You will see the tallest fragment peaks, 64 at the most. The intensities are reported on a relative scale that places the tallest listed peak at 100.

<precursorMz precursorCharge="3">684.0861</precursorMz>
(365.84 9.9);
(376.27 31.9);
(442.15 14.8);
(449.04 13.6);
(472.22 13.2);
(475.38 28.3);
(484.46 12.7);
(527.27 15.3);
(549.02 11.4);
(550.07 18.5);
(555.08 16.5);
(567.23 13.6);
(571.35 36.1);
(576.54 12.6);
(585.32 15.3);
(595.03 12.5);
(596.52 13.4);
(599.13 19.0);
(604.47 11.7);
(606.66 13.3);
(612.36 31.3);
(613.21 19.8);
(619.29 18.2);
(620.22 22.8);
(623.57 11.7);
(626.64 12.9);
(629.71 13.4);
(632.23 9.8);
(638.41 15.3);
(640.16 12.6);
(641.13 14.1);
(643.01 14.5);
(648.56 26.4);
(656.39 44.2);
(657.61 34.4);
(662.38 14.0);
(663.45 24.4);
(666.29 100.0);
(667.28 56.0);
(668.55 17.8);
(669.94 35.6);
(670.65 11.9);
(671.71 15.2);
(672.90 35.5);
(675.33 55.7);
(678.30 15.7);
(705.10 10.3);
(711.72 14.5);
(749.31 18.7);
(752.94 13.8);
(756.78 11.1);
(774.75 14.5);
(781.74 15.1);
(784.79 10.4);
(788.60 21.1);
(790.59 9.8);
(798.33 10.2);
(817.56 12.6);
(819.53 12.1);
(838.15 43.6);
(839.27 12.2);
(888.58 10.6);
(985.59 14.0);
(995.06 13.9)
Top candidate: [TMT6plex]-ELFPTPALLQVHVK[TMT6plex]
P(correct): 0.99
Mass error: -1.3 ppm; Backbone bonds with an ion: 10 of 13; Protein: Zinc finger and BTB domain-containing protein 40 (ZBTB40, Q9NUA8); Residues: 1082-1095; Precursor neutral mass: 2049.236 Da; Order taken from the database: E1-L2, P4-T5, P6-A7
Assigned peaks:
* 376.27 = y1
* 472.22 = b2
* 475.38 = y2
* 550.07 = b8^2
* 606.66 = b9^2
* 612.36 = y3
* 619.29 = b3
* 670.65 = b10^2
* 678.30 = parent-H2O^3
* 788.60 = b12^2
* 817.56 = b5
* 838.15 = b13^2
* 985.59 = b7

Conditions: The sample was sourced from Homo sapiens. Sample details: fraction: 5. The proteins underwent trypsin digestion. Instrument: Orbitrap Fusion Lumos (fragmentation by CID). Fragment masses are of low resolution, good to about 0.5 m/z.